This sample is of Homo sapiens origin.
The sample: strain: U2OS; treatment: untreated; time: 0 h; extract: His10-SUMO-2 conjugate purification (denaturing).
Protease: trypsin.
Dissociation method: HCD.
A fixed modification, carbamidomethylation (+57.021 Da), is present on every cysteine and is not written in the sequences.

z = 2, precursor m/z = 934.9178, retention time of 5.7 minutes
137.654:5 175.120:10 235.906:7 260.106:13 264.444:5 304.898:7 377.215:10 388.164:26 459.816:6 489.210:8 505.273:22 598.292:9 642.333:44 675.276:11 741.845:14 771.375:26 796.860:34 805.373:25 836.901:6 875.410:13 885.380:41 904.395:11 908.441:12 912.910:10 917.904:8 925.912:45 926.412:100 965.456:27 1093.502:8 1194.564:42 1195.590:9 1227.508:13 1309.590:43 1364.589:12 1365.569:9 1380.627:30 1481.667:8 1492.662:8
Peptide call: VCQTADTQGHEHQTTR
Certainty: high, 99%
Not ruled out: n/a
Precursor error: -1.1 ppm
Bonds covered: 14 of 15
Protein: Zinc finger protein Rlf (RLF, Q13129)
Location: 1493-1508
Organism: Homo sapiens
Observed mass: 1867.821 Da
What each peak is: 175.120 (y1); 260.106 (b2); 377.215 (y3); 388.164 (b3); 489.210 (b4); 505.273 (y4); 642.333 (y5); 675.276 (b6); 771.375 (y6); 796.860 (y14-17^2); 805.373 (y14^2); 885.380 (y15^2); 904.395 (b8); 908.441 (y7); 925.912 (p-18^2); 926.412 (p-17^2); 965.456 (y8); 1093.502 (y9); 1194.564 (y10); 1227.508 (b11); 1309.590 (y11); 1380.627 (y12); 1481.667 (y13)